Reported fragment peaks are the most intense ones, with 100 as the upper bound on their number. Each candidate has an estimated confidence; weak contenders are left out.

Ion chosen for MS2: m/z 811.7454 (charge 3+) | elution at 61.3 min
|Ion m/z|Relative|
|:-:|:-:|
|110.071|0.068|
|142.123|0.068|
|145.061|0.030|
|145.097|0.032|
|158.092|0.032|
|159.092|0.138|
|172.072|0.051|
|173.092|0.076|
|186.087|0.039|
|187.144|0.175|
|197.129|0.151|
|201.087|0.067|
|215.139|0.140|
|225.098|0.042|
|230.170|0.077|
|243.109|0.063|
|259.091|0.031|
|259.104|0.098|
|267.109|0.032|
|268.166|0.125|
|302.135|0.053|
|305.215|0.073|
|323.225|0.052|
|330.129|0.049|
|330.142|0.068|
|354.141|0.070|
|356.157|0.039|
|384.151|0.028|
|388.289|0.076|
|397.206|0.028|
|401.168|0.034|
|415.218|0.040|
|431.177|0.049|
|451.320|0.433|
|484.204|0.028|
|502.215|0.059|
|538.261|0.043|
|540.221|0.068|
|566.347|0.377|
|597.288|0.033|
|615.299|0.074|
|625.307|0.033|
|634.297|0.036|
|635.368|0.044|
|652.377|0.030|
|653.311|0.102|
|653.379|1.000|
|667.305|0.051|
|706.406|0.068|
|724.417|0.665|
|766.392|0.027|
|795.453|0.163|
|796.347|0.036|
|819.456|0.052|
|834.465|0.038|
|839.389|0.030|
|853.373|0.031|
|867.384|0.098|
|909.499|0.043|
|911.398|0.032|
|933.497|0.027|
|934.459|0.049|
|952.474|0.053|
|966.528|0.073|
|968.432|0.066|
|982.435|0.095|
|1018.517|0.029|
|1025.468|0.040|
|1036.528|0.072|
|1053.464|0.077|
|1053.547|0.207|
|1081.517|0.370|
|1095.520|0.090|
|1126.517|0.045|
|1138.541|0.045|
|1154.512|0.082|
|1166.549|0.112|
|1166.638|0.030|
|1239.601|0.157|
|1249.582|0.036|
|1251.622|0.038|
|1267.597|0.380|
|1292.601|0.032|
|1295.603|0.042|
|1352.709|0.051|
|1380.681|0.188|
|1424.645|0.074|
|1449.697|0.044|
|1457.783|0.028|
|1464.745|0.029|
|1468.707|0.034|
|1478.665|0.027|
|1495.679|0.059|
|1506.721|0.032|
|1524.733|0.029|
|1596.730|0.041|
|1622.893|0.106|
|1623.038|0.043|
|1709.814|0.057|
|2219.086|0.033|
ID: ITAEEAISHEWISGNAASDK(tmtpro) [secure, 99%]
Elemental formula: C99[13C]7H166N26[15N]2O37 | Explained intensity: 73% | Protein match: CaM kinase-like vesicle-associated protein (Camkv, Q63092) | Location: 275-294 | Species: Rattus norvegicus | Residues whose order the peaks leave open: I1-T2, A3-E4, E5-A6, I7-H9, S13-G14
Ions assigned: 653.379 [y3]; 724.417 [y4]; 451.320 [y1]; 1267.597 [b11]; 566.347 [y2]; 1081.517 [b10]; 1053.547 [y8]; 1380.681 [b12]; 187.144 [a2]; 795.453 [y5]; 1239.601 [a11]; 197.129 [b2-H2O]; 215.139 [b2]; 159.092 [W immonium]; 268.166 [b3-H2O]; 259.104 [int SGN]; 173.092 [int TA]; 615.299 [b6]; 305.215 [cleaved tag]; 1036.528 [y8-NH3]; 354.141 [int SHE]; 330.142 [int SGNA]; 706.406 [y4-H2O]; 110.071 [H immonium]; 540.221 [int SHEW]; 201.087 [int AE]; 243.109 [int GNA]; 1709.814 [b16]; 302.135 [int TAE]; 952.474 [b9]; 172.072 [int GN]; 1352.709 [y10]; 330.129 [int AEE]; 431.177 [int TAEE]; 1449.697 [b13-H2O]; 635.368 [y3-H2O]; 909.499 [y6]; 225.098 [int SH]; 415.218 [b4]; 186.087 [int NA]; 1249.582 [b11-H2O]; 634.297 [b11^2]; 401.168 [int AEEA]; 2219.086 [y18]; 597.288 [b6-H2O]; 267.109 [int HE]; 158.092 [int NA-CO]; 1506.721 [b14-H2O]; 145.097 [int TA-CO]; 259.091 [int EE]; 1166.638 [y9]; 145.061 [int SG]; 1524.733 [b14]; 397.206 [b4-H2O]

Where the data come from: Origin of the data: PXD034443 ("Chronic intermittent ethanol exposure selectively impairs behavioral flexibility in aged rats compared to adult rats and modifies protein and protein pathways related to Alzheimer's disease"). Biological source: Rattus norvegicus. Digestion protease: trypsin. MS/MS acquired on Q Exactive HF.